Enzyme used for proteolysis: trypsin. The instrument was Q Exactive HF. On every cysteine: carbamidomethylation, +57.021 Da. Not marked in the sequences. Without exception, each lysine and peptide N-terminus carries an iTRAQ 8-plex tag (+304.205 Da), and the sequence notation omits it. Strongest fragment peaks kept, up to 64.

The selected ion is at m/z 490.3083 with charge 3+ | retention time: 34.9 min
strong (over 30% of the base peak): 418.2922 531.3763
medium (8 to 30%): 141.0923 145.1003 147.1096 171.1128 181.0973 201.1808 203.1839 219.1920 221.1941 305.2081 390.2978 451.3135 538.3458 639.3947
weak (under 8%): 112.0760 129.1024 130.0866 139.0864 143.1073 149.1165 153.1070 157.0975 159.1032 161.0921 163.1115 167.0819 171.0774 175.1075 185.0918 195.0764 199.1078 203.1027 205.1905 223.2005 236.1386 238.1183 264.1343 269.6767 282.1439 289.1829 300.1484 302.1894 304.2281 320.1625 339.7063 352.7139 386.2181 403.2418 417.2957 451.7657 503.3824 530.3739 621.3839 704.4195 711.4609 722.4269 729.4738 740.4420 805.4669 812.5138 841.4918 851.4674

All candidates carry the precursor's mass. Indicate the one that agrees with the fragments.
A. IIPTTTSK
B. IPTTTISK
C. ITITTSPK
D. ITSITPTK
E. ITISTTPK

Candidate A. Ion types: b and y; matched: 9 for A, 4 for B, 2 for C, 2 for D and 2 for E.

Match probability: 99%
Marked peaks: 418.2922 (b1), 531.3763 (b2), 538.3458 (y2), 451.3135 (y1), 305.2081 (whole tag), 171.1128 (int PT-28), 390.2978 (a1), 639.3947 (y3), 181.0973 (int PT-18), 185.0918 (int TT-18), 199.1078 (int PT), 740.4420 (y4), 503.3824 (a2), 175.1075 (int TT-28), 711.4609 (b4-18), 841.4918 (y5), 269.6767 (y2(2+)), 729.4738 (b4), 203.1027 (int TT), 621.3839 (y3-18), 722.4269 (y4-18), 812.5138 (b5-18)